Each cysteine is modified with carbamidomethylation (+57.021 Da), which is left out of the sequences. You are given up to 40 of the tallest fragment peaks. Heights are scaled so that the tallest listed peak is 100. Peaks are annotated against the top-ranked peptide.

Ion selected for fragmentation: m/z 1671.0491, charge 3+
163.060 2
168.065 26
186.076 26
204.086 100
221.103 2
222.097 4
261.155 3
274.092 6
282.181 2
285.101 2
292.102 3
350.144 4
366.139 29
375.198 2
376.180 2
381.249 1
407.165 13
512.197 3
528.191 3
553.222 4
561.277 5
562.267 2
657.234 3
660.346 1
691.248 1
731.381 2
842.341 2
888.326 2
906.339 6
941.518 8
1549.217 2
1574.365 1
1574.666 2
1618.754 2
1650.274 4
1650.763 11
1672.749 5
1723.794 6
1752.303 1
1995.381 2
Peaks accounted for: no assignments
First choice: unidentified

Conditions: Tissue samples come in paired C and N pieces from nine donors (G2–G10), possibly cancer and adjacent normal tissue. Plasma and RB samples were processed in triplicate with additional pretreatment variants (SMSC, RPR). The protein sample was treated with trypsin for digestion. Method used for fragmentation: HCD.